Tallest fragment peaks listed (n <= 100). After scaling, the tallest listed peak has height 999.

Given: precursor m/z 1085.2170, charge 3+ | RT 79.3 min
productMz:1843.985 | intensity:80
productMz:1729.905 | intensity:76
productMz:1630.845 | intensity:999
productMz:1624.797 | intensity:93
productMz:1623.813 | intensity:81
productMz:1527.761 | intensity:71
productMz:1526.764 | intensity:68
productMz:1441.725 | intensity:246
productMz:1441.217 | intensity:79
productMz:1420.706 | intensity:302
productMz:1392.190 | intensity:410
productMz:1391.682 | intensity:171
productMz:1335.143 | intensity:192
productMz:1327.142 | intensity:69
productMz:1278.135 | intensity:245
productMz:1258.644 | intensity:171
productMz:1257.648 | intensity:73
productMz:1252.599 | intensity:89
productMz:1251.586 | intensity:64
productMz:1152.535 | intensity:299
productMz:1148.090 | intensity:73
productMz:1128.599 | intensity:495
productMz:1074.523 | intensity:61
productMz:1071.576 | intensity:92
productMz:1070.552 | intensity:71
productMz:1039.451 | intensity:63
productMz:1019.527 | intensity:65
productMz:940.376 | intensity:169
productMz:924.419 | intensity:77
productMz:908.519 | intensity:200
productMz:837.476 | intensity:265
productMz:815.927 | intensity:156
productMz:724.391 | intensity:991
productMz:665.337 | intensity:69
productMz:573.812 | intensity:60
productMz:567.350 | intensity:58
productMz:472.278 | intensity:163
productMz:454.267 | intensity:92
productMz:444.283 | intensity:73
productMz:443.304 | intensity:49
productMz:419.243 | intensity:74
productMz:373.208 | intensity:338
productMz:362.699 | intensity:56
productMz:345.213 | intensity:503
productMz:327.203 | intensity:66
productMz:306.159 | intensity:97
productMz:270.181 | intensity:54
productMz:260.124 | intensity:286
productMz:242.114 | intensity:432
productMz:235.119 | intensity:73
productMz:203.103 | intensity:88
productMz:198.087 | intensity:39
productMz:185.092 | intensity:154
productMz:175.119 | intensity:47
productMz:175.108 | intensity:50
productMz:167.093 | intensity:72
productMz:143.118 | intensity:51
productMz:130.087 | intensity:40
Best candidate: TTGIVLDSGDGVTH[+57.0215]NVPIYEGYALPHAIMR - 70%; else something unlisted - 30%
Fragment matches: 1630.85: y14+; 724.39: y6+; 345.21: a4+; 1128.60: y10+; 242.11: b3-H2O+; 1392.19: y25++ iso1; 373.21: b4+; 1420.71: y12+; 260.12: b3+; 837.48: y7+; 1441.73: y26++ iso1; 908.52: y8+; 1335.14: y24++; 1391.68: y25++; 472.28: b5+; 815.93: y14++; 185.09: b2-H2O+; 306.16: y2+; 1071.58: y9+; 454.27: b5-H2O+; 203.10: b2+; 1623.81: b16+; 1441.22: y26++; 1729.91: y15+; 419.24: y3+; 1148.09: y20++; 1257.65: y11+; 444.28: a5+; 235.12: internal PH; 1019.53: y17++; 567.35: b6-H2O+; 362.70: y6++; 270.18: internal GIV; 175.11: a2+; 175.12: y1+

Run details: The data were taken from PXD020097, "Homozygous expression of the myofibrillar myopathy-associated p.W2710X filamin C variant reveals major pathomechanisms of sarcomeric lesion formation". Origin (species): Mus musculus. The study examines homozygous knock-in mice carrying the myofibrillar myopathy-associated filamin C p.W2711X truncation to uncover mechanisms of sarcomeric lesion formation. Type I and type II fibers were laser-microdissected from soleus muscle of homozygous and wild-type mice and compared by label-free spectral-counting proteomics. The sample: material: soleus muscle fiber sarcoplasm, laser-microdissected; extract: tryptic digest. Proteins were proteolysed with trypsin. Data were collected on Q Exactive.